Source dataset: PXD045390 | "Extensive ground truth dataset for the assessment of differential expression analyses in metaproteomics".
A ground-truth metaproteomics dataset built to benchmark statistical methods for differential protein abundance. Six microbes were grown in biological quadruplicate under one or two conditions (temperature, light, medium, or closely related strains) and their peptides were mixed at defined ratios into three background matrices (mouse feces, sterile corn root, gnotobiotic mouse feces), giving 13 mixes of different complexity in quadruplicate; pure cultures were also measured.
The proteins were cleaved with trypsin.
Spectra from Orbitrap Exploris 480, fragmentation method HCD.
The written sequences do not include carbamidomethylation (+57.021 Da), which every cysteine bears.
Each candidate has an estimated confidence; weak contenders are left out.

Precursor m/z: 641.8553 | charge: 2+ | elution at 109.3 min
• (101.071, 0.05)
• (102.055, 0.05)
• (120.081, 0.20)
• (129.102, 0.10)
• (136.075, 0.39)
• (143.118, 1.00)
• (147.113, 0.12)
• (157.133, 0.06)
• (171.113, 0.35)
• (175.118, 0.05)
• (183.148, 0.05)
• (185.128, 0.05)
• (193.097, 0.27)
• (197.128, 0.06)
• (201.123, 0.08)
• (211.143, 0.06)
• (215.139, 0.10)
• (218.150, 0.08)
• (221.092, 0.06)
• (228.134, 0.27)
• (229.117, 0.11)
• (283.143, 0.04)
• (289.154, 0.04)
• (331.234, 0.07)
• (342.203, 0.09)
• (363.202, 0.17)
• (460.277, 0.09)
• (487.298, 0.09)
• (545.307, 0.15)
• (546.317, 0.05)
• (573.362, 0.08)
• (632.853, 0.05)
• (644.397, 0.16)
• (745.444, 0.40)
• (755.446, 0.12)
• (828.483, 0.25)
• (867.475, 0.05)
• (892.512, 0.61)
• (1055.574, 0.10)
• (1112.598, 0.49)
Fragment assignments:
102.06: immonium E
120.08: immonium F
129.10: y1-H2O
136.08: immonium Y
143.12: a2
147.11: y1
157.13: AL-CO internal
171.11: b2
185.13: AL internal
193.10: GY-CO internal
201.12: y2-NH3
218.15: y2
221.09: GY internal
228.13: b3
331.23: y3
460.28: y4
573.36: y5
632.85: precursor-H2O²⁺
644.40: y6
745.44: y7
892.51: y8
1055.57: y9
1112.60: y10
Match: GIGYFTALELAK
Reliability: confident
Not ruled out: none close
Mods: none | Theoretical neutral mass: 1281.6969 Da | Bond coverage: 10 of 11 | Measured neutral mass: 1281.696 Da | Residues whose order the peaks leave open: G1-I2